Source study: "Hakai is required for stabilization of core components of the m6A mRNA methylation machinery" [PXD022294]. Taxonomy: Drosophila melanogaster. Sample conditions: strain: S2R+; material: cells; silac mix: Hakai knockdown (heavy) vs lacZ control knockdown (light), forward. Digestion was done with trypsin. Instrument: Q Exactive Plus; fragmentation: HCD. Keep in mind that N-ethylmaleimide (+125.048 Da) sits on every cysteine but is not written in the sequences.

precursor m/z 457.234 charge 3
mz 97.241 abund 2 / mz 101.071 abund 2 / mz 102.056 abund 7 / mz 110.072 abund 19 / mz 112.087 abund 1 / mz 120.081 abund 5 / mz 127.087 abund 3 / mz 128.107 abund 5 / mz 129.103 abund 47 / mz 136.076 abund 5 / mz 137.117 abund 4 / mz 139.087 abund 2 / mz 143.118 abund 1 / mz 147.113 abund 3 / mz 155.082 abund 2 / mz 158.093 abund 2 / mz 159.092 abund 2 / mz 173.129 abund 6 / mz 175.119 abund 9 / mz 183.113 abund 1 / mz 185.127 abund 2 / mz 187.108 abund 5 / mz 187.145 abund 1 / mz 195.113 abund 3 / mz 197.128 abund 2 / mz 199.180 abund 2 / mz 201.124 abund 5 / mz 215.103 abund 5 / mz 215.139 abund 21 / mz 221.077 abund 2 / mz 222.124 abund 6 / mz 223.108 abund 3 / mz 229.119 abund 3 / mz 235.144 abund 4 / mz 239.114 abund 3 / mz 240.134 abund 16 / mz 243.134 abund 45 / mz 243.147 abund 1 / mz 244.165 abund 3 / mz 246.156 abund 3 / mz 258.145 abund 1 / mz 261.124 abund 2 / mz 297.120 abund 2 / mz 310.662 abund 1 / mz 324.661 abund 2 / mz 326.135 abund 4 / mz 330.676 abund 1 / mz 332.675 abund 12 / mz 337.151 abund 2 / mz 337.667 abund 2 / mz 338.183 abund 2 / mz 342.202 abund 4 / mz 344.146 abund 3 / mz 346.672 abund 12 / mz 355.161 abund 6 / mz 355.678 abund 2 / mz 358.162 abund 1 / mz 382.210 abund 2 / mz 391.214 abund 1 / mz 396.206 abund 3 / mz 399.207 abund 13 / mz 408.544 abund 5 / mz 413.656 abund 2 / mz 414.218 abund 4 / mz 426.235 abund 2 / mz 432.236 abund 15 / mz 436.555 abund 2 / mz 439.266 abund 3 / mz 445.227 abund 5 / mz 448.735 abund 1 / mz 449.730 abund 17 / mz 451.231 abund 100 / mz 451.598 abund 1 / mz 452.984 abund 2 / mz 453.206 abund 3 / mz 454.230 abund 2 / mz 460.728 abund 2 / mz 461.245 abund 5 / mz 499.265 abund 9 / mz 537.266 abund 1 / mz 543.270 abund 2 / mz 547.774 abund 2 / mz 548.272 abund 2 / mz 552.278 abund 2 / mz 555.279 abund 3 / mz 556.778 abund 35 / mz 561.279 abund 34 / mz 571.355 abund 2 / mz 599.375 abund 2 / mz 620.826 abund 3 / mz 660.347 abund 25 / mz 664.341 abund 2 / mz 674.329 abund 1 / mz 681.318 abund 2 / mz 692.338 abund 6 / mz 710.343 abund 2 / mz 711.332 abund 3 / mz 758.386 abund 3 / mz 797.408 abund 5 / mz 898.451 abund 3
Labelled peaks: 175.12: y1; 246.16: y2; 432.24: y3; 561.28: y4; 660.35: y5; 330.68: y5++; 797.41: y6; 399.21: y6++; 898.45: y7; 449.73: y7++; 499.27: y8++; 556.78: y9++; 620.83: y10++; 414.22: y10+++; 258.15: b2; 710.34: b6; 355.68: b6++; 158.09: y1-NH3; 543.27: y4-H2O; 547.77: y9-H2O++; 240.13: b2-H2O; 355.16: b3-H2O; 454.23: b4-H2O; 555.28: b5-H2O; 692.34: b6-H2O; 346.67: b6-H2O++; 396.21: b7-H2O++; 460.73: b8-H2O++; 102.06: a1; 451.23: prec-H2O+++; 173.13: internal VT-CO; 183.11: internal VT-H2O; 187.11: internal DV-CO; 201.12: internal VT; 215.10: internal DV; 229.12: internal VE; 239.11: internal TH; 338.18: internal VTH; 453.21: internal DVTH; 110.07: Imm-H; 112.09: Imm-R-NH3; 159.09: Imm-W; 548.27: y9-H2O++ M+1
Rank 1: EKDVTHVEWAR, 0.99
Modified residues: none; Calculated monoisotopic mass: 1368.6786 Da; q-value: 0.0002; From protein: Adenylyl cyclase-associated protein (capt, Q9VPX6); Location: 492-502; Neutral mass: 1368.680 Da